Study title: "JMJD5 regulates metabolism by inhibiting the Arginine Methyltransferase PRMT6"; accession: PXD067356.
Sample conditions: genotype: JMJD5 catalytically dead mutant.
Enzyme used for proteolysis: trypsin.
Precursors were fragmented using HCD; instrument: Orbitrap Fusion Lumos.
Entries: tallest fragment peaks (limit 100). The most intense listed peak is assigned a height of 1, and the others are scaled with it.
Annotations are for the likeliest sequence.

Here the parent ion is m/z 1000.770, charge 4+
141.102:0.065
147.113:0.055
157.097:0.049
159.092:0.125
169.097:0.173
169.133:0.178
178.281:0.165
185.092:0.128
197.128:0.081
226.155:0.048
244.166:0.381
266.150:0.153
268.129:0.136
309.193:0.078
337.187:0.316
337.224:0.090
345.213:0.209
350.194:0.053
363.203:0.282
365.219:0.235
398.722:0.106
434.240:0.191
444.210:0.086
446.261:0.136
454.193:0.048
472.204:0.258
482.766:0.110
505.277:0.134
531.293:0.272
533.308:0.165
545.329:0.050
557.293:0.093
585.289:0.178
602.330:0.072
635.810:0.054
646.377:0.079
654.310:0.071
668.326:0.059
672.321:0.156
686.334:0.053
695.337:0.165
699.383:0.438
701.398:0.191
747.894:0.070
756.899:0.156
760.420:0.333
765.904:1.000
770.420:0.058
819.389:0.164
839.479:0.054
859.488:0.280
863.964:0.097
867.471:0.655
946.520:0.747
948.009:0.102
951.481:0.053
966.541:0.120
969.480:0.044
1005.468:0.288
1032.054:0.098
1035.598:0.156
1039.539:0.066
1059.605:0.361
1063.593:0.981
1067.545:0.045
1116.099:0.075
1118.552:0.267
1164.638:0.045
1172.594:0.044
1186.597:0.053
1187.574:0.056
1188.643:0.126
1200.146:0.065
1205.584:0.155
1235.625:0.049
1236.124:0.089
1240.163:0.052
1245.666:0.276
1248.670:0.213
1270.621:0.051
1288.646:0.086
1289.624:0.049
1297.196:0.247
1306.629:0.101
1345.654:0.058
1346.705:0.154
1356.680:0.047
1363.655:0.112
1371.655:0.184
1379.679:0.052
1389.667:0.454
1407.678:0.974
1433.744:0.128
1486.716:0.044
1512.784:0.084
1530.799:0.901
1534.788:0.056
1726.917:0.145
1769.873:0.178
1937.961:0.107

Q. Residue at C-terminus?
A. Lysine, K.

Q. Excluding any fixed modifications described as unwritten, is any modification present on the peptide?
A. The answer is no.

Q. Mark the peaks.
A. 141.102 int. PA-CO, 147.113 y1, 157.097 int. PS-CO, 159.092 imm(W), 169.097 int. PA, 169.133 int. PV-CO, 185.092 int. PS, 197.128 int. PV, 226.155 y2-H2O, 244.166 y2, 266.150 int. PPA, 337.187 int. PAPA, 345.213 y3, 363.203 int. PPPA, 365.219 int. PAPV, 434.240 int. PPAPA, 444.210 b4, 446.261 y4, 472.204 int. PSTGE, 505.277 int. PAPAPA, 531.293 int. PPPAPA, 533.308 int. PAPAPV, 545.329 y5, 557.293 b5, 585.289 int. PSTGEL, 646.377 y6, 654.310 b6-H2O, 672.321 b6, 695.337 b12-H2O++, 756.899 y15-H2O++, 760.420 y7, 765.904 y15++, 819.389 b7, 859.488 y8, 863.964 y17++, 946.520 y9, 948.009 y19++, 969.480 b18++, 1005.468 b8, 1032.054 y21++, 1059.605 y10, 1116.099 y23++, 1118.552 b9, 1187.574 b10-H2O, 1188.643 y11, 1200.146 y25++, 1205.584 b10, 1235.625 b24++, 1236.124 b24++ isotope, 1240.163 y26-NH3++, 1245.666 y12, 1248.670 y26++, 1297.196 y27++, 1306.629 b11, 1346.705 y13, 1379.679 a12, 1389.667 b12-H2O, 1407.678 b12, 1433.744 y14, 1486.716 b13-H2O, 1512.784 y15-H2O, 1530.799 y15, 1726.917 y17, 1769.873 b16, 1937.961 b18

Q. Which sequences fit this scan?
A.
  KAEDLDFWLSTTPPPAPAPAPAPVPSTGELSVNTVTTPK (prob. 99%)

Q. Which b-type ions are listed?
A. b4, b5, b6, b7, b8, b9, b10, b11, b12, b16, b18 and b24.